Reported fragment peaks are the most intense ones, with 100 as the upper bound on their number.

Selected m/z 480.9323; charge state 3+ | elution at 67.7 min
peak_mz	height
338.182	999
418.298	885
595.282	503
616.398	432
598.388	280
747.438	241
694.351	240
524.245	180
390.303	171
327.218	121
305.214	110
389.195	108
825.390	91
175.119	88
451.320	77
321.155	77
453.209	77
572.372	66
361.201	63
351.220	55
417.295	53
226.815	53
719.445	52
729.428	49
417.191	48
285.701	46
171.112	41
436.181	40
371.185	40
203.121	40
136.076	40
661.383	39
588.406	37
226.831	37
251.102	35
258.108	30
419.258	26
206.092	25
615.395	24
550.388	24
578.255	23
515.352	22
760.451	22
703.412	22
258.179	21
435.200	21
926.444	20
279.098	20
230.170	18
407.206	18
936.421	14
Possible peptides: {"[TMTpro]-IPTMVAADYR": "very high, 99%"}
PTMs: a TMTpro tag on the N-terminus
Cleavages seen: 9 of 9
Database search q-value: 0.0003
Order not shown by the fragments: none
Fragment annotation: 175.12: y_1, 338.18: y_2, 453.21: y_3, 524.25: y_4, 595.28: y_5, 694.35: y_6, 825.39: y_7, 926.44: y_8, 418.30: b_1, 515.35: b_2, 616.40: b_3, 747.44: b_4, 321.16: y_2-NH3, 435.20: y_3-H2O, 436.18: y_3-NH3, 578.26: y_5-NH3, 598.39: b_3-H2O, 729.43: b_4-H2O, 390.30: a_1, 588.41: a_3, 719.45: a_4, 171.11: internal VA, 251.10: internal DY-CO, 258.11: internal AAD, 279.10: internal DY, 136.08: imm(Y), 305.21: whole tag

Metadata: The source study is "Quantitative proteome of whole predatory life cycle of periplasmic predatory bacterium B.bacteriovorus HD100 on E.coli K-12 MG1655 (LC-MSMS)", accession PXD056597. The sample was taken from Bdellovibrio bacteriovorus HD100. Sample conditions: strain: HD100 and K-12 MG1655; material: cell pellet; genotype: wild type; medium: Ca/HEPES buffer. Digestion enzyme: trypsin. Instrument: Orbitrap Fusion Lumos.